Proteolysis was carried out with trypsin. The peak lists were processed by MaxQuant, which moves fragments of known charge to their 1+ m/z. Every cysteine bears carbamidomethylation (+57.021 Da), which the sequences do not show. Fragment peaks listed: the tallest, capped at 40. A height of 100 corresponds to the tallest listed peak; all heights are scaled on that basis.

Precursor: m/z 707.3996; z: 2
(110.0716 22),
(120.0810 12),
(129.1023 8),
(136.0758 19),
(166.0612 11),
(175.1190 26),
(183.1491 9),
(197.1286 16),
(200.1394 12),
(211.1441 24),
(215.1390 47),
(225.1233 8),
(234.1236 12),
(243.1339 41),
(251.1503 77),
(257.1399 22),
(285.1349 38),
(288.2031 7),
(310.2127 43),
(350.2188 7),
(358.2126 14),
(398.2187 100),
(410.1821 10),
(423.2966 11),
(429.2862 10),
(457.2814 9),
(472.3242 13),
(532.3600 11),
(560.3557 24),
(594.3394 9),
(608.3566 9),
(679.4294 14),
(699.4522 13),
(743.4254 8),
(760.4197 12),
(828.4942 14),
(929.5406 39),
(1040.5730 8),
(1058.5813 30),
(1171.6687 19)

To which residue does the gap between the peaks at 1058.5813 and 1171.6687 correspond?
The residue mass of leucine or isoleucine (L/I) is 113.0841, which matches the gap of 113.0874.

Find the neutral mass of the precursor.
1412.785 Da, the result of (m/z minus 1.00728) times 2.

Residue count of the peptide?
Its length is 12 residues.

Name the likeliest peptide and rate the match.
ELLETENIAILR 0.99

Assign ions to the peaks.
- y1, 175.12
- a2, 215.14
- b2-H2O, 225.12
- b2, 243.13
- y2, 288.20
- y4, 472.32
- y6, 699.45
- y7, 828.49
- y8, 929.54
- y9-H2O, 1040.57
- y9, 1058.58
- y10, 1171.67

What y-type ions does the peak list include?
y1, y2, y4, y6, y7, y8, y9 and y10.

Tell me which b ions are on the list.
b2.

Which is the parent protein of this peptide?
Coiled-coil domain-containing protein 102A (LOC118277124, A0A2H1VGD5, Spodoptera frugiperda), residues 279 to 290; it is shared, with other genes numbering 1.

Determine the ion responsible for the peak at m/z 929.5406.
The peak at m/z 929.5406 comes from y8, that is, the last 8 residues (TENIAILR), charge 1+.